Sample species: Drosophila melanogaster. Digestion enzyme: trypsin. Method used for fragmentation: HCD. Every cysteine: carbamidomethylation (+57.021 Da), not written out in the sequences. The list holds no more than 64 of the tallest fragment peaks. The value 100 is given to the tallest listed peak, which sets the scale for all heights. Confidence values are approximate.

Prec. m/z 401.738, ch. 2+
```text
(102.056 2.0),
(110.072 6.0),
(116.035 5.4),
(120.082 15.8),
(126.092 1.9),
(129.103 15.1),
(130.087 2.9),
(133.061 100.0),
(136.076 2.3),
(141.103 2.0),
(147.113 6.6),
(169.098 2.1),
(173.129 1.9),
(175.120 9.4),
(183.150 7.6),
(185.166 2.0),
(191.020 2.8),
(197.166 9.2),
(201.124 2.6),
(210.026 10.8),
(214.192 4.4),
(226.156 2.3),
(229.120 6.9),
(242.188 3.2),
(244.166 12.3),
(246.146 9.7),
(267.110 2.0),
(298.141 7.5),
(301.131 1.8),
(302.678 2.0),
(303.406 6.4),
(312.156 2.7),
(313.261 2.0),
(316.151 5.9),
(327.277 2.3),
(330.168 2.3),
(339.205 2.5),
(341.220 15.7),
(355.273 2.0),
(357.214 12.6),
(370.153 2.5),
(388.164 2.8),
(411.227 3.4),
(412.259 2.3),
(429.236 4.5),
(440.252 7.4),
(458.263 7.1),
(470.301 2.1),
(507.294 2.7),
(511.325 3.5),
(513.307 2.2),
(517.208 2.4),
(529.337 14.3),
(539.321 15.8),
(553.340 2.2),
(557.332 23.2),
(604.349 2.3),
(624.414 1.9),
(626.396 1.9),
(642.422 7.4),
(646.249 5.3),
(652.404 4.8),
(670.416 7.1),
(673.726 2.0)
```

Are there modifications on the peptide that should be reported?
The answer is no.

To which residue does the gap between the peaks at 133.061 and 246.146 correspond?
The separation is 113.085, consistent with leucine or isoleucine (L/I) at residue mass 113.084.

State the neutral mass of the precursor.
That works out to 801.461 Da: (m/z − 1.00728) × 2.

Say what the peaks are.
116.035 y1-NH3, 133.061 y1, 173.129 int(TV-CO), 201.124 int(TV), 214.192 a2, 229.120 y2-NH3, 242.188 b2, 246.146 y2, 298.141 int(DTV-H2O), 312.156 int(LDT-H2O), 316.151 int(DTV), 330.168 int(LDT), 339.205 b3-H2O, 357.214 b3, 429.236 y4-NH3, 440.252 b4-H2O, 458.263 b4, 529.337 a5, 539.321 b5-H2O, 557.332 b5, 642.422 a6, 652.404 b6-H2O, 670.416 b6

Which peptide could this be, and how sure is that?
KLDTVIN 98%

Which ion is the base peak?
m/z: 133.061 | Ion: y1 | Description: the last residue (N), charge 1+

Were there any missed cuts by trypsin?
1, after K1.

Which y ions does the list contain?
y1 and y2.